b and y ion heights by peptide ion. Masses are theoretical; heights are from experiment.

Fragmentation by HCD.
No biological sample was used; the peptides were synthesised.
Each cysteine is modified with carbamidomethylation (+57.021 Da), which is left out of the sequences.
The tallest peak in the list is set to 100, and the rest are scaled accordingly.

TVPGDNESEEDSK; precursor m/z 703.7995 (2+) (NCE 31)
<peaks>
147.113 3 (y1)
201.123 7 (b2)
234.145 18 (y2)
349.172 4 (y3)
478.214 3 (y4)
603.741 100 (y11(2+))
607.257 2 (y5)
653.276 1 (y12(2+))
694.289 10 (y6)
823.332 4 (y7)
937.375 5 (y8)
1052.401 6 (y9)
1109.423 16 (y10)
1206.476 22 (y11)
</peaks>

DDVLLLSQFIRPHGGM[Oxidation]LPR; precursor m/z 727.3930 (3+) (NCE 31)
<peaks>
175.119 5 (y1)
231.061 23 (b2)
272.172 2 (y2)
330.130 99 (b3)
440.727 1 (y8(2+))
443.214 57 (b4)
518.777 12 (y9(2+))
556.298 24 (b5)
575.319 8 (y10(2+))
589.313 2 (y5)
646.334 2 (y6)
648.853 13 (y11(2+))
669.382 4 (b6)
712.883 17 (y12(2+))
756.399 92 (y13(2+))
756.414 92 (b7)
812.941 100 (y14(2+))
869.483 81 (y15(2+))
880.446 6 (y8)
926.025 37 (y16(2+))
975.559 3 (y17(2+))
</peaks>

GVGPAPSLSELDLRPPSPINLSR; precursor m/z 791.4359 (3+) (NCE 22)
<peaks>
157.097 13 (b2)
175.119 1 (y1)
214.119 14 (b3)
311.171 2 (b4)
382.208 69 (b5)
479.261 3 (b6)
490.780 5 (y9(2+))
566.293 3 (b7)
568.830 4 (y10(2+))
625.372 54 (y11(2+))
682.886 5 (y12(2+))
696.878 5 (b14(2+))
766.409 2 (b9)
786.447 19 (y7)
803.949 5 (y14(2+))
847.465 20 (y15(2+))
895.452 1 (b10)
904.007 9 (y16(2+))
947.523 5 (y17(2+))
980.552 6 (y9)
996.050 100 (y18(2+))
1031.568 10 (y19(2+))
1080.095 10 (y20(2+))
1108.605 19 (y21(2+))
1123.563 6 (b12)
</peaks>

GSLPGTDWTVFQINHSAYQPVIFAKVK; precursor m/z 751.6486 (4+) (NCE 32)
<peaks>
145.061 5 (b2)
147.113 11 (y1)
198.132 1 (y5(3+))
246.181 9 (y2)
258.145 8 (b3)
296.694 4 (y5(2+))
353.237 11 (y6(2+))
355.198 4 (b4)
374.276 14 (y3)
445.313 20 (y4)
451.297 58 (y8(2+))
592.382 61 (y5)
596.858 2 (y10(2+))
705.466 91 (y6)
744.422 9 (y13(2+))
801.444 10 (y14(2+))
804.534 10 (y7)
814.373 7 (b8)
857.986 6 (y15(2+))
901.587 100 (y8)
906.439 6 (b17(2+))
915.421 11 (b9)
916.150 69 (y24(3+))
922.015 7 (y16(2+))
995.549 24 (y17(2+))
1029.646 7 (y9)
1045.083 12 (y18(2+))
1095.607 16 (y19(2+))
1161.557 3 (b11)
1188.647 13 (y20(2+))
1192.709 7 (y10)
1246.160 6 (y21(2+))
1263.746 6 (y11)
1289.616 3 (b12)
1296.684 3 (y22(2+))
1325.195 5 (y23(2+))
1350.778 6 (y12)
</peaks>

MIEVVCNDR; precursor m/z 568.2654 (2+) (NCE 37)
<peaks>
175.119 100 (y1)
245.132 28 (b2)
282.613 1 (y4(2+))
290.146 3 (y2)
332.148 2 (y5(2+))
374.174 19 (b3)
404.189 6 (y3)
564.219 27 (y4)
762.356 37 (y6)
891.399 68 (y7)
1004.483 14 (y8)
</peaks>

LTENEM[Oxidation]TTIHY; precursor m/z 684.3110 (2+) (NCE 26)
<peaks>
182.081 5 (y1)
215.139 100 (b2)
319.140 87 (y2)
344.182 11 (b3)
391.181 2 (y6(2+))
432.224 22 (y3)
455.702 5 (y7(2+))
458.225 14 (b4)
512.724 20 (y8(2+))
533.272 48 (y4)
577.245 51 (y9(2+))
587.267 19 (b5)
593.774 33 (b10(2+))
627.769 96 (y10(2+))
634.320 59 (y5)
734.303 7 (b6)
781.355 62 (y6)
835.350 6 (b7)
910.398 41 (y7)
936.398 4 (b8)
1024.440 87 (y8)
1049.482 3 (b9)
1153.483 94 (y9)
1254.531 26 (y10)
</peaks>

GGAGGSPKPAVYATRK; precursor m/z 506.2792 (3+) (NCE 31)
<peaks>
115.050 5 (b2)
147.113 1 (y1)
186.087 12 (b3)
238.153 2 (y4(2+))
243.109 6 (b4)
300.130 2 (b5)
303.214 1 (y2)
319.685 20 (y5(2+))
369.219 4 (y6(2+))
387.162 2 (b6)
390.704 2 (b10(2+))
404.262 10 (y3)
440.238 2 (b11(2+))
453.264 12 (y8(2+))
475.299 28 (y4)
517.311 4 (y9(2+))
565.838 21 (y10(2+))
609.354 11 (y11(2+))
612.310 1 (b8)
637.864 25 (y12(2+))
638.362 55 (y5)
666.375 100 (y13(2+))
685.862 1 (b15(2+))
701.894 17 (y14(2+))
730.404 1 (y15(2+))
737.430 7 (y6)
780.400 11 (b10)
808.468 3 (y7)
879.468 10 (b11)
905.520 38 (y8)
1033.615 1 (y9)
1130.668 1 (y10)
</peaks>

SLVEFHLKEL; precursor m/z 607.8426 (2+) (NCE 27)
<peaks>
132.102 28 (y1)
201.123 100 (b2)
300.192 23 (b3)
389.239 21 (y3)
502.324 20 (y4)
507.785 40 (y8(2+))
542.295 65 (b9(2+))
564.327 22 (y9(2+))
639.382 24 (y5)
713.362 19 (b6)
786.451 32 (y6)
826.446 23 (b7)
915.493 68 (y7)
954.541 20 (b8)
1014.562 82 (y8)
</peaks>

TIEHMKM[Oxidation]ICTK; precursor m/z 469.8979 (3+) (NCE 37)
<peaks>
147.113 49 (y1)
215.139 44 (b2)
248.160 62 (y2)
398.706 7 (y6(2+))
408.191 100 (y3)
464.227 10 (y7(2+))
481.241 11 (b4)
500.751 79 (b8(2+))
521.275 44 (y4)
532.756 45 (y8(2+))
580.767 2 (b9(2+))
597.277 18 (y9(2+))
612.281 5 (b5)
653.819 8 (y10(2+))
668.311 26 (y5)
740.376 5 (b6)
796.406 27 (y6)
927.446 29 (y7)
1000.495 7 (b8)
1064.505 2 (y8)
</peaks>

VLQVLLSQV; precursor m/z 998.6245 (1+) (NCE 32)
<peaks>
213.160 23 (b2)
246.145 4 (y2)
333.177 7 (y3)
341.218 100 (b3)
440.287 52 (b4)
446.261 2 (y4)
553.371 40 (b5)
559.345 4 (y5)
658.413 1 (y6)
666.455 12 (b6)
753.487 4 (b7)
786.472 1 (y7)
881.545 1 (b8)
</peaks>

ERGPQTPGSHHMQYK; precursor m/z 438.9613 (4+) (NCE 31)
<peaks>
147.113 25 (y1)
284.646 4 (b5(2+))
286.151 5 (b2)
310.176 15 (y2)
335.169 4 (b6(2+))
343.172 17 (b3)
353.671 12 (y5(2+))
362.171 24 (y9(3+))
438.235 8 (y3)
438.540 4 (y11(3+))
465.716 6 (y7(2+))
494.227 23 (y8(2+))
524.252 2 (b10(2+))
536.244 2 (b14(3+))
542.753 100 (y9(2+))
568.284 32 (b5)
569.275 22 (y4)
593.277 14 (y10(2+))
658.302 3 (b12(2+))
669.331 7 (b6)
706.334 13 (y5)
843.393 2 (y6)
930.425 2 (y7)
987.447 4 (y8)
</peaks>